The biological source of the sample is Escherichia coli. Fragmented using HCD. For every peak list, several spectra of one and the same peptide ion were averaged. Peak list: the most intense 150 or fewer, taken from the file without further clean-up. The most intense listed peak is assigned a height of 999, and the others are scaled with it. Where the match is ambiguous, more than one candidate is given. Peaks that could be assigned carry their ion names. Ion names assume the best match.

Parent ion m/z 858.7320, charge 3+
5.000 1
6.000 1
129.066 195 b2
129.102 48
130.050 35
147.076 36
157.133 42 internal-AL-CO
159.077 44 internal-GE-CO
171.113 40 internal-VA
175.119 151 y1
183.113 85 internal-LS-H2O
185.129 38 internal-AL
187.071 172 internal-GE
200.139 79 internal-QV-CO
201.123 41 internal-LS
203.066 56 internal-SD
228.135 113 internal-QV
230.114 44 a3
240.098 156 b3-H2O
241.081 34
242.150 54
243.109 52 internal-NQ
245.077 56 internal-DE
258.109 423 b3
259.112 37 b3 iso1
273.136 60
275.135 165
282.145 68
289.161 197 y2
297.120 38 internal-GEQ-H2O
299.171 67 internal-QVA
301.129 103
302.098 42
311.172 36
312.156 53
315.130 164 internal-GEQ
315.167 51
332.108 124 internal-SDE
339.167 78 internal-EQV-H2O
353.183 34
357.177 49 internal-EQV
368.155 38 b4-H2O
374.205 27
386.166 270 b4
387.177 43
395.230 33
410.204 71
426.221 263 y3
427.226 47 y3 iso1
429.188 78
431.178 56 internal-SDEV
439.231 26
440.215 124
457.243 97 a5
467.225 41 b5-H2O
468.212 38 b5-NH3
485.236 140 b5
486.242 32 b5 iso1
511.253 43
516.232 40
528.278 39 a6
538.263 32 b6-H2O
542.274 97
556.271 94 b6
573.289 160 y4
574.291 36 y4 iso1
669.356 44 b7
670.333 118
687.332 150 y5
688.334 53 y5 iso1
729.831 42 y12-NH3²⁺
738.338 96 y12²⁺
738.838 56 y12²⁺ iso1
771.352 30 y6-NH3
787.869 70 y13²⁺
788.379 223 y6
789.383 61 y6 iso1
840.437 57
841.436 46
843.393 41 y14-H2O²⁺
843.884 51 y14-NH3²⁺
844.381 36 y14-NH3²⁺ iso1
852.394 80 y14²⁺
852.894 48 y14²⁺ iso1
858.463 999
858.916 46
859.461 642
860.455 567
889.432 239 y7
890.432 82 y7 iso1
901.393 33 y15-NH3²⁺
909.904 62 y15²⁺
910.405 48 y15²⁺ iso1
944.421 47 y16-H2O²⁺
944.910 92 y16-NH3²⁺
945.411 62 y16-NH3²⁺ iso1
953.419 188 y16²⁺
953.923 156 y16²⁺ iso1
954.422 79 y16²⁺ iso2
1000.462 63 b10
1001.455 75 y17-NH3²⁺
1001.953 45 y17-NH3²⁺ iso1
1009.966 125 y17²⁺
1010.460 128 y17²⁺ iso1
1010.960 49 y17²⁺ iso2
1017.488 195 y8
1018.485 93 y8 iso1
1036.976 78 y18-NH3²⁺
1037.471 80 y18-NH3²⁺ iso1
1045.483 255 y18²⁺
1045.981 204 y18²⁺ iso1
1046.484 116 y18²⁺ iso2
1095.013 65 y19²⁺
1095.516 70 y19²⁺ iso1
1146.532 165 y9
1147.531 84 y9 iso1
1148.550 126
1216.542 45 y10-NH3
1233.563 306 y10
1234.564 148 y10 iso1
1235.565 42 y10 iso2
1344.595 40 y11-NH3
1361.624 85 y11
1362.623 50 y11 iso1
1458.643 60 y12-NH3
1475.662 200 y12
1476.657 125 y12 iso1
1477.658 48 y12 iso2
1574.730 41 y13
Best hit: AGEQVALSDEVNQSEQTTNFHNR
Assignment confidence: very strong, 99%
Modified residues: none
Elemental formula: C105H164N34O42
Explained intensity: 70%
Protein match: Glutaminase 1 (glsA1, P77454)